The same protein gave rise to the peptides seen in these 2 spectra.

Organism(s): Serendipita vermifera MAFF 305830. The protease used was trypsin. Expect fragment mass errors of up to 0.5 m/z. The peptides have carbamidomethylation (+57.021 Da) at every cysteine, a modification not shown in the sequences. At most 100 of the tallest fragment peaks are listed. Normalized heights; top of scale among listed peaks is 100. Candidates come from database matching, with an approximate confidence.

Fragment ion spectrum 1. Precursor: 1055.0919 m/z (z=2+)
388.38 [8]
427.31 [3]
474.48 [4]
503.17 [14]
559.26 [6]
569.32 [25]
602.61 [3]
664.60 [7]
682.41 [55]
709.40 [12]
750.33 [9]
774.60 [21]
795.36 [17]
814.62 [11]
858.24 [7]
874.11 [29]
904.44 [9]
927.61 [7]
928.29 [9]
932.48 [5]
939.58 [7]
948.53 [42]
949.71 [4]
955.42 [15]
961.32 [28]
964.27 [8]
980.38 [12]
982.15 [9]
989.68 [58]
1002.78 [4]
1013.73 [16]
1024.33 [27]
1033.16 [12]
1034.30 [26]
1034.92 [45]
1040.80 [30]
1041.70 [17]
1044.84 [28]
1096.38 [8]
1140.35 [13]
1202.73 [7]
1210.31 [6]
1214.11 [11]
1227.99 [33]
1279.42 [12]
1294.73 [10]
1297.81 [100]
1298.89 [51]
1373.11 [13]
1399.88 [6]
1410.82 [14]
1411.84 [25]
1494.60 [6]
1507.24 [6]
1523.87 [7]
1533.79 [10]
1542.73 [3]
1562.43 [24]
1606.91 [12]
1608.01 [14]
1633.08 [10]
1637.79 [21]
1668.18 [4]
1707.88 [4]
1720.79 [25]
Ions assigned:
* 503.17 = y5
* 814.62 = y8
* 927.61 = y9
* 1297.81 = y13
* 1410.82 = y14
* 1523.87 = y15
* 1707.88 = y17
* 1024.33 = b10
* 1606.91 = b16
* 1720.79 = b17
* 569.32 = b6-17
* 682.41 = b7-17
* 795.36 = b8-17
* 1298.89 = y13 isotope
* 1608.01 = b16 isotope
Assignment: VMGNAILLPDGTILVVNGANK
Estimated confidence: 0.99

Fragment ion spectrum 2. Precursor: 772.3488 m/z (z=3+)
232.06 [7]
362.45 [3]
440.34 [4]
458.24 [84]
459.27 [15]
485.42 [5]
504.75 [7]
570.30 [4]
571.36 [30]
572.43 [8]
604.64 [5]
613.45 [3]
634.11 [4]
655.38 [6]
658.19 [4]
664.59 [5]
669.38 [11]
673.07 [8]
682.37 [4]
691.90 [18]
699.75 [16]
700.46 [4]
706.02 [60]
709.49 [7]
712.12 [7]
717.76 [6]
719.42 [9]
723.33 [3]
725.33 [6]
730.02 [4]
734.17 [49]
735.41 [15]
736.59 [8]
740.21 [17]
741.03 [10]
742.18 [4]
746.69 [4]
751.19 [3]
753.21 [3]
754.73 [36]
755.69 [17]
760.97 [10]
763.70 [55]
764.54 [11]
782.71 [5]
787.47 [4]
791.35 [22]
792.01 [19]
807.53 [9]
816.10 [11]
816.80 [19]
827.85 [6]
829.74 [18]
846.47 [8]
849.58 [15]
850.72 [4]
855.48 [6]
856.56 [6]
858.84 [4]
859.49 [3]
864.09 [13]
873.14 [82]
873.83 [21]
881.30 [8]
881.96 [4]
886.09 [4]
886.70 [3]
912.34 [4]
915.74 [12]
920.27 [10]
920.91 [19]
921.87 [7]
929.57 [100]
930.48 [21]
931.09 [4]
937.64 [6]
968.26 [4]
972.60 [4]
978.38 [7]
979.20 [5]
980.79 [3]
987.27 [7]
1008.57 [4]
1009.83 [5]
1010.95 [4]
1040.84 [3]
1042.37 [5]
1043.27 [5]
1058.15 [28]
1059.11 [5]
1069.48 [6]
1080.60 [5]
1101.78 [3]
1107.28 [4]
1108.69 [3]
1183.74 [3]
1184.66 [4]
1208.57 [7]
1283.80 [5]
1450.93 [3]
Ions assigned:
* 232.06 = y2
* 458.24 = y4
* 571.36 = y5
* 849.58 = y7
* 978.38 = y8
* 881.30 = y14(2+)
* 1058.15 = y17(2+)
* 706.02 = y17(3+)
* 1208.57 = b10
* 669.38 = b11(2+)
* 791.35 = b13(2+)
* 873.14 = b14(2+)
* 929.57 = b15(2+)
* 440.34 = y4-18
* 864.09 = b14-18(2+)
* 734.17 = b12(2+) or y6
* 459.27 = y4 isotope
* 572.43 = y5 isotope
* 850.72 = y7 isotope
* 979.20 = y8 isotope
Assignment: ISPQQSHDWEEEDYLPEGR
Estimated confidence: 0.99

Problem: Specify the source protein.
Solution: Glyoxal oxidase (M408DRAFT_77965, A0A0C3AT25).

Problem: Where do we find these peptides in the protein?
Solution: ISPQQSHDWEEEDYLPEGR (337-355), VMGNAILLPDGTILVVNGANK (356-376).

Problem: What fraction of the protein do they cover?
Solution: Of 545 residues, they cover 40 (7%).